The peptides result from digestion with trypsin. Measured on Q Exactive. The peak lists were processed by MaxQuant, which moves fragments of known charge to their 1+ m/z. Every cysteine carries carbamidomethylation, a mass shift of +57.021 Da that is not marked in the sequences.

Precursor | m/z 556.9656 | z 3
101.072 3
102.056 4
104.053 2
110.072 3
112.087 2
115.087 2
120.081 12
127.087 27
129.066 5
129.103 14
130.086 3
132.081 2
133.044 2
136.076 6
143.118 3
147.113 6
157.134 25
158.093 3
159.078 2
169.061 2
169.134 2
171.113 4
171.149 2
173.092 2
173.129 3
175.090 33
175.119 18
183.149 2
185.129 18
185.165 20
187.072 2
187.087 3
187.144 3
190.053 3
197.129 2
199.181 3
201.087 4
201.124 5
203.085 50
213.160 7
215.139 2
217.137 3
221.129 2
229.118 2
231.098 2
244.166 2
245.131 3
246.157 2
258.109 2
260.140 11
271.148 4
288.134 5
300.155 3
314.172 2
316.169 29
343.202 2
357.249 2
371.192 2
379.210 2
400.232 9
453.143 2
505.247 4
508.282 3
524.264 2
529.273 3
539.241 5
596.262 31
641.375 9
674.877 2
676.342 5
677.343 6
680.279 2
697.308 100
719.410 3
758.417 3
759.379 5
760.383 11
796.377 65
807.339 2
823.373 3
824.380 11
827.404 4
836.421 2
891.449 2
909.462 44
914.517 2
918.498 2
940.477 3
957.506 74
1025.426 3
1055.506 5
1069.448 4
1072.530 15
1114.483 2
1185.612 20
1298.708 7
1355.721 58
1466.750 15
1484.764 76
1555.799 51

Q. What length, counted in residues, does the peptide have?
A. A total of 14 residues.

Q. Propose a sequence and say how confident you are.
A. LAEGLIDCRPQQLR
Confidence: 0.99
Also possible: n/a

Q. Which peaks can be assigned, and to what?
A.
y12: 1484.764
y7: 957.506
y11: 1355.721
y13: 1555.799
a2: 157.134
y9: 1185.612
b2: 185.129
y1: 175.119
y8: 1072.530
y12-H2O: 1466.750
y5: 641.375
y10: 1298.708
y8-NH3: 1055.506
imm E: 102.056
y1-NH3: 158.093
y7-NH3: 940.477
imm Q: 101.072
internal EGL: 300.155
imm R-NH3: 112.087
imm C(cam): 133.044
b4: 371.192
internal AEG: 258.109
b3: 314.172

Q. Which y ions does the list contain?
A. y1, y5, y7, y8, y9, y10, y11, y12 and y13.